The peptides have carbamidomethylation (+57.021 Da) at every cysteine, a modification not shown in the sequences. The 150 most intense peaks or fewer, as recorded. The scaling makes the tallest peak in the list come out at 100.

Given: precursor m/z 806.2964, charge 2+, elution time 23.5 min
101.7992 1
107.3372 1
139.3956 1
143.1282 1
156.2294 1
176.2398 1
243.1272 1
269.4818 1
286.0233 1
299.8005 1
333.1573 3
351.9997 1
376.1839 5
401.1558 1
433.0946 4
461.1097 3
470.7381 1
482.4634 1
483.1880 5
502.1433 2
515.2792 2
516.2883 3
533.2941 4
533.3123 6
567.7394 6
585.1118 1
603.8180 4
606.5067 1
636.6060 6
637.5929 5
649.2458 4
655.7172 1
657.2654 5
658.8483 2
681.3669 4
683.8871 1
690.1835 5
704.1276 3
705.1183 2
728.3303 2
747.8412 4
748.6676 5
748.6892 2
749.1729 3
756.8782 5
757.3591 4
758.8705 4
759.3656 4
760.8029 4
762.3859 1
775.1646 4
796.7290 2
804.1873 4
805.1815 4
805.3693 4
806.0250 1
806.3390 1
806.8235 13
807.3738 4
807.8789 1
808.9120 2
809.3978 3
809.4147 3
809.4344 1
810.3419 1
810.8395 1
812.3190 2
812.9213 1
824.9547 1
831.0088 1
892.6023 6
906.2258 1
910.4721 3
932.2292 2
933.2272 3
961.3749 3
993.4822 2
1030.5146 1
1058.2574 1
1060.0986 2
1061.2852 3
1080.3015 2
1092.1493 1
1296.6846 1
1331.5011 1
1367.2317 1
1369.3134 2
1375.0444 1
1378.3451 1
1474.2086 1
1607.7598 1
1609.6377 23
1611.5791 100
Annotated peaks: 433.0946 is a_3; 515.2792 is y_4-H2O; 533.2941 is y_4; 567.7394 is y_8-NH3²⁺; 704.1276 is b_4; 809.3978 is y_6; 932.2292 is b_6; 1061.2852 is b_7-H2O; 1611.5791 is p
Plausible peptides:
  GY(ph)CY(ph)VEFKEEK	90%
Molecular formula: C66H96N14O27P2S | Theoretical neutral mass: 1610.5765 Da | Explained intensity: 36% | Bond coverage: 4 of 10 | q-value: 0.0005 | Protein match: Spliceosome associated factor 3, U4/U6 recycling protein (SART3, Q15020) | Position in protein: 747-757 | Organism: Homo sapiens | Observed mass: 1610.578 Da | Order taken from the database: G1-Y4, K8-K11

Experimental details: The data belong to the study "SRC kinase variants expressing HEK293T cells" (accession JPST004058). Sample species: Homo sapiens. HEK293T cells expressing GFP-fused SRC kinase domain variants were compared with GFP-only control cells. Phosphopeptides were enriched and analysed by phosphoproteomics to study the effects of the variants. Experimental condition: strain: HEK293T; material: cell lysate; extract: TiO2 phosphopeptide enrichment. Digestion was done with trypsin.